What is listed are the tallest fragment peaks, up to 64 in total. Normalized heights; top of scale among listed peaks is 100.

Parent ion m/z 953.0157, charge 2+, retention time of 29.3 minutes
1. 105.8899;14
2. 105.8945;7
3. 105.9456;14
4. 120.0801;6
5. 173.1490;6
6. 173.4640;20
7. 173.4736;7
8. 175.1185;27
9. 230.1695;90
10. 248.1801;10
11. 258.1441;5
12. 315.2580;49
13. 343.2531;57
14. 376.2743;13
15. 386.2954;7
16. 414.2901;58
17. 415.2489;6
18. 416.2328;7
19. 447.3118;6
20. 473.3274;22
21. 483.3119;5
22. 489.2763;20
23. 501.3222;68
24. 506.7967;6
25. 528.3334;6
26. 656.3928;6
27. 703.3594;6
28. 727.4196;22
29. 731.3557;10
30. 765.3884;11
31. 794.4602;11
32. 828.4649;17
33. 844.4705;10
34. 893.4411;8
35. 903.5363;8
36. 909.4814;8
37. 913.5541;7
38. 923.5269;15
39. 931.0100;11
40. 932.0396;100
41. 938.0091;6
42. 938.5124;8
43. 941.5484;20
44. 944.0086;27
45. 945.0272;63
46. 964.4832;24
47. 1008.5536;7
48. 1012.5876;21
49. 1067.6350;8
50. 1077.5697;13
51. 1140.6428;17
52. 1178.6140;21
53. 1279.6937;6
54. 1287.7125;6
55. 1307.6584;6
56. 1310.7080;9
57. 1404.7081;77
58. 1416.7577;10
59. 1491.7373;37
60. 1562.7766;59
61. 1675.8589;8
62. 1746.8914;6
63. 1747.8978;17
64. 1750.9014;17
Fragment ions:
- 175.1185: y1 +R
- 489.2763: y4 +QSV
- 765.3884: y6 +FE
- 893.4411: y7 +Q
- 964.4832: y8 +A
- 1077.5697: y9 +I
- 1178.6140: y10 +T
- 1307.6584: y11 +E
- 1404.7081: y12 +P
- 1491.7373: y13 +S
- 1562.7766: y14 +A
- 343.2531: b1 +[TMT6plex]-I
- 414.2901: b2 +A
- 501.3222: b3 +S
- 727.4196: b5 +PE
- 828.4649: b6 +T
- 941.5484: b7 +I
- 1012.5876: b8 +A
- 1140.6428: b9 +Q
- 1287.7125: b10 +F
- 1416.7577: b11 +E
- 483.3119: b3-H2O
- 315.2580: a1
- 386.2954: a2
- 473.3274: a3
- 913.5541: a7
- 944.0086: prec-H2O++
- 120.0801: imm. F
- 230.1695: cleaved tag
Peptide call: [TMT6plex]-IASPETIAQFEQSVR
Estimated confidence: 99%
Close rivals: nothing close
Modifications: a TMT 6/10/11-plex tag on the N-terminus | Backbone bonds with an ion: 12 of 14 | Observed mass: 1904.017 Da | Order taken from the database: Q12-V14

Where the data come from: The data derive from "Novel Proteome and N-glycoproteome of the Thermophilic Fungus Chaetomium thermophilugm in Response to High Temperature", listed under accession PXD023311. The specimen is from Thermochaetoides thermophila. Digestion was done with trypsin. Peptides were fragmented with HCD and the spectra were recorded on Q Exactive Plus.